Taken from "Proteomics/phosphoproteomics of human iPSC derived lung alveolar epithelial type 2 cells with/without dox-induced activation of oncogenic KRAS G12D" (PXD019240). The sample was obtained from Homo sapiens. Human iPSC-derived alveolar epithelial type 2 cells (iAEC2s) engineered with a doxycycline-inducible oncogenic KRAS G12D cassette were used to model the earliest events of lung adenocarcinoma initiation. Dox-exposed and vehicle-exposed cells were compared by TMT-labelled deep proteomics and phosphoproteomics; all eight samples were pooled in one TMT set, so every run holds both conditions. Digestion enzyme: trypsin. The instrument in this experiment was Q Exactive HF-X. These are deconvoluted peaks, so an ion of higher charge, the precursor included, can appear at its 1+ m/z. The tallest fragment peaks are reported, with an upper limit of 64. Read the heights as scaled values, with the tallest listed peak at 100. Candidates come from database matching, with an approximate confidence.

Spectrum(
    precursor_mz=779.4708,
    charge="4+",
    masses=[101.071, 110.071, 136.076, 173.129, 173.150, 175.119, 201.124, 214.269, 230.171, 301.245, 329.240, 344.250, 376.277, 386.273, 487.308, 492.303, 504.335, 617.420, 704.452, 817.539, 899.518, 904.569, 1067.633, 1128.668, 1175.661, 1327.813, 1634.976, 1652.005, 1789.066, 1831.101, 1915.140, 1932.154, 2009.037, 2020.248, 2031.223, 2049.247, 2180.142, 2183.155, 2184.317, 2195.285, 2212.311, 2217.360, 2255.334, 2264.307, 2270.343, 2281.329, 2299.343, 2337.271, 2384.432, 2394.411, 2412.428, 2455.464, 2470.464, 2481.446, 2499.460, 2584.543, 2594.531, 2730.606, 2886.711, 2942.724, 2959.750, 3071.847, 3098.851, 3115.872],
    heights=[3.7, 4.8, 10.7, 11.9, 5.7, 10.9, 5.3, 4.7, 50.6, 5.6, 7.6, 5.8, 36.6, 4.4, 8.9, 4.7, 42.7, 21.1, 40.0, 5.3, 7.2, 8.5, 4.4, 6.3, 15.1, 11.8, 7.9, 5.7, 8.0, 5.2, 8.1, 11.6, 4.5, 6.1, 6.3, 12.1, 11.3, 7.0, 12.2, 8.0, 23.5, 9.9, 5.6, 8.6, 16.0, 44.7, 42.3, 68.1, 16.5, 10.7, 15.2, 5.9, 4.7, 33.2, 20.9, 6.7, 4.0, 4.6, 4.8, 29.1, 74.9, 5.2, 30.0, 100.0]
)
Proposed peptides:
1. (tmt)-RGEVVEAK(tmt)PARPVTVYSISLQK(tmt) 99%
Chemical formula: C132[13C]12H243N34[15N]3O38
Monoisotopic mass: 3113.8533 Da
Precursor error: +0.2 ppm
Matched intensity: 37%
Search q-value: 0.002
Protein match: Pseudouridylate synthase TRUB1 (TRUB1, Q8WWH5)
Position in protein: 216-237
Species: Homo sapiens
Measured neutral mass: 3113.854 Da
Residues whose order the peaks leave open: G2-E6, A7-K8, P9-R11, P12-V15
Interpreted peaks:
- 376.277: y1
- 504.335: y2
- 617.420: y3
- 704.452: y4
- 817.539: y5
- 904.569: y6
- 1067.633: y7
- 386.273: b1
- 899.518: b6
- 1327.813: b8
- 1652.005: b11
- 487.308: y2-NH3
- 1634.976: b11-NH3
- 1831.101: b13-NH3
- 1932.154: b14-NH3
- 2031.223: b15-NH3
- 2281.329: b17-NH3
- 2394.411: b18-NH3
- 2481.446: b19-NH3
- 2594.531: b20-NH3
- 101.071: immonium Q
- 136.076: immonium Y
- 230.171: intact tag